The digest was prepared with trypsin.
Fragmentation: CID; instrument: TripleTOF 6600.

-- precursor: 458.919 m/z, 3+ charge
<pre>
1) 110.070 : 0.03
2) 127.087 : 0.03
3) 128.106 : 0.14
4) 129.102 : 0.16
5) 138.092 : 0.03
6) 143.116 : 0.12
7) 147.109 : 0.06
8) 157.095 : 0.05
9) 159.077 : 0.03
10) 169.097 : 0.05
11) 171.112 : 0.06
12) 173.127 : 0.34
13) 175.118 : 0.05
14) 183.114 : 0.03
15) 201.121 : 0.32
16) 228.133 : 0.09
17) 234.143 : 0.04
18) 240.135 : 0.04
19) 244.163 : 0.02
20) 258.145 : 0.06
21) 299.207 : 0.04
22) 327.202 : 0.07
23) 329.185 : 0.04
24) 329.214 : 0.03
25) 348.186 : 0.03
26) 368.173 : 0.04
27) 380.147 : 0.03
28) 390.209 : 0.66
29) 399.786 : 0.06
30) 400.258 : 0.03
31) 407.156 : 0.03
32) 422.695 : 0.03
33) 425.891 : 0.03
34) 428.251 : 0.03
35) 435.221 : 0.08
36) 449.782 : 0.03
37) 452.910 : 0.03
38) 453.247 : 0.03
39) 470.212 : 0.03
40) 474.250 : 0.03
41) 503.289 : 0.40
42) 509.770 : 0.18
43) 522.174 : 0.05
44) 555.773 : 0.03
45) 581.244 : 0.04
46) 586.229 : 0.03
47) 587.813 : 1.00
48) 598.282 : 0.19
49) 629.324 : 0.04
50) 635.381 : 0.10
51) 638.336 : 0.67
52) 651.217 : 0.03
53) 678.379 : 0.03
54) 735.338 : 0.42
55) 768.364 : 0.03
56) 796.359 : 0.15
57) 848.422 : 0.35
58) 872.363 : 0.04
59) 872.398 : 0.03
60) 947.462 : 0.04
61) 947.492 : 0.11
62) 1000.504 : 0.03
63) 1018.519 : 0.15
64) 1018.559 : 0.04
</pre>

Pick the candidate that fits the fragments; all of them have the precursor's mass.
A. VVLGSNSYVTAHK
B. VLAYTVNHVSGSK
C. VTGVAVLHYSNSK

Selected: C, VTGVAVLHYSNSK. Matched fragment ions of the b and y series: 1 for A, 2 for B and 16 for C.

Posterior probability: 0.99
Fragment matches: 587.813: y11++; 638.336: y12++; 735.338: y6+; 848.422: y7+; 173.127: a2+; 201.121: b2+; 598.282: y5+; 509.770: y9++; 129.102: y1-H2O+; 1018.519: y9+; 143.116: int VA-CO; 947.492: y8+; 228.133: int GVA; 435.221: y4+; 327.202: int GVAV; 258.145: b3+; 171.112: int VA; 157.095: int GV; 368.173: y6++; 240.135: b3-H2O+; 234.143: y2+; 629.324: y12-H2O++; 159.077: int TG; 425.891: y12+++; 474.250: y8++; 183.114: b2-H2O+; 428.251: b5+; 453.247: parent-NH3+++; 110.070: Imm-H; 348.186: y3+; 452.910: parent-H2O+++; 1000.504: y9-H2O+